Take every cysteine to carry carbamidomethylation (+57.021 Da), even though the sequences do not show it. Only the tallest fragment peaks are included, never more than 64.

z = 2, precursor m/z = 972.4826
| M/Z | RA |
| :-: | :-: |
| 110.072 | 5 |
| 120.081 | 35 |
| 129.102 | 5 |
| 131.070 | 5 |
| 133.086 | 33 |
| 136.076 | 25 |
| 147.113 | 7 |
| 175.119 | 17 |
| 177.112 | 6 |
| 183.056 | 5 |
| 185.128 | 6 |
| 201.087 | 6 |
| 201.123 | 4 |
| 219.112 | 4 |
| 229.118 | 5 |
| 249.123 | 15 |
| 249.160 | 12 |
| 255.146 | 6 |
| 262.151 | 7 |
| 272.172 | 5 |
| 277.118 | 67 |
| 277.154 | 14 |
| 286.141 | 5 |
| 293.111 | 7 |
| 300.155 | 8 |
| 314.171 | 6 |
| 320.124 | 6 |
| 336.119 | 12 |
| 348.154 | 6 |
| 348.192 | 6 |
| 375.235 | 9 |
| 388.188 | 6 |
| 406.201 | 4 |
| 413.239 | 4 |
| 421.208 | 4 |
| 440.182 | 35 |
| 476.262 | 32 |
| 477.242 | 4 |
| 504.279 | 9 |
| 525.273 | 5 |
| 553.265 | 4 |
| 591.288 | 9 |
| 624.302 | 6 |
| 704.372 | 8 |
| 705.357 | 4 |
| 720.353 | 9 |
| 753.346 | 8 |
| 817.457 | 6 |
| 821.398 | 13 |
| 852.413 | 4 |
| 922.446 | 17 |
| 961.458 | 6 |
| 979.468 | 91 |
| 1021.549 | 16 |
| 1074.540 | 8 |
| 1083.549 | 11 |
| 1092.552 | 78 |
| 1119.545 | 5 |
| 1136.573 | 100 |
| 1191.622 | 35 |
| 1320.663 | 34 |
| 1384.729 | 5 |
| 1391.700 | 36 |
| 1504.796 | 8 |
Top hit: FEYLAEVIGTTSEEISR
Probability correct: 0.99
Not ruled out: none
Mods: none | Elemental formula: C86H134N20O31 | Monoisotopic mass: 1942.9524 Da | Share of listed intensity explained: 67% | Cleavages seen: 14 of 16 | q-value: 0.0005 | Species: Spodoptera frugiperda | Measured neutral mass: 1942.951 Da | Residues whose order the peaks leave open: F1-E2, S12-E13
Labelled peaks: 120.081 = imm F, 136.076 = imm Y, 175.119 = y1, 185.128 = LA internal, 201.087 = AE internal, 201.123 = IS internal, 229.118 = EV internal, 249.123 = a2, 249.160 = YL-CO internal, 262.151 = y2, 277.118 = b2, 277.154 = YL internal, 293.111 = EY internal, 300.155 = AEV internal, 314.171 = LAE internal, 348.192 = YLA internal, 375.235 = y3, 413.239 = LAEV internal, 440.182 = b3, 504.279 = y4, 525.273 = a4, 553.265 = b4, 624.302 = b5, 720.353 = y6, 753.346 = b6, 821.398 = y7, 852.413 = b7, 922.446 = y8, 961.458 = y9-H2O, 979.468 = y9, 1074.540 = y10-H2O, 1092.552 = y10, 1191.622 = y11, 1320.663 = y12, 1391.700 = y13, 1504.796 = y14

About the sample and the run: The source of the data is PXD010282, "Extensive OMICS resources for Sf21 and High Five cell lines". The study's record names Spodoptera frugiperda and Trichoplusia ni. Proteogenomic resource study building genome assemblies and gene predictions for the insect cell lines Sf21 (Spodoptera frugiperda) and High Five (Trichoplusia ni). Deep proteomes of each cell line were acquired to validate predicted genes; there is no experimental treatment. The digestion used trypsin. Note that fragments of known charge are reported as if singly charged.